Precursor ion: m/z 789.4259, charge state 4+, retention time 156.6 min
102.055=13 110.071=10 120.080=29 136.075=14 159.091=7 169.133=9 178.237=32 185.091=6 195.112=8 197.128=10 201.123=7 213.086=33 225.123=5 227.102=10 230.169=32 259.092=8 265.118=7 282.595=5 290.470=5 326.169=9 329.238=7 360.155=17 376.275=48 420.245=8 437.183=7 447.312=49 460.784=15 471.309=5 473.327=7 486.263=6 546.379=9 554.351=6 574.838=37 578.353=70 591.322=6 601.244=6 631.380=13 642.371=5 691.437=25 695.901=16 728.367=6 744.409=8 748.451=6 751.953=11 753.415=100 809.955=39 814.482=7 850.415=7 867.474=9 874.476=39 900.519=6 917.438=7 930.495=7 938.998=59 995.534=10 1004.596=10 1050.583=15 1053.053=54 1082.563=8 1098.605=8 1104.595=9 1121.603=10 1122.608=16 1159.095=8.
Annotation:
376.28	y1
447.31	y2
578.35	y3
691.44	y4
1050.58	y7
460.78	b4++
574.84	b6++
631.38	b7++
695.90	b8++
753.42	b9++
809.96	b10++
874.48	b11++
939.00	b12++
995.53	b13++
1053.05	b14++
1159.10	b16++
744.41	b9-H2O++
930.50	b12-NH3++
185.09	internal DP-CO
213.09	internal DP
259.09	internal EE
326.17	internal LDP
360.16	internal PDF
102.06	imm. E
120.08	imm. F
230.17	whole tag
Candidate sequences:
1. [TMT6plex]-AFK[TMT6plex]DIDIEDLEELDPDFIMAK[TMT6plex]	high, 99%
Mass error: -0.6 ppm
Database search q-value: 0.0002
Taxon: Felis catus
Precursor neutral mass: 3153.674 Da

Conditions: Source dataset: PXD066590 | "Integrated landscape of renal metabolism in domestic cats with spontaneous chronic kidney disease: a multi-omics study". Derived from Felis catus. Experimental condition: material: kidney cortex. The proteins underwent trypsin digestion. Instrument = Orbitrap Fusion Lumos.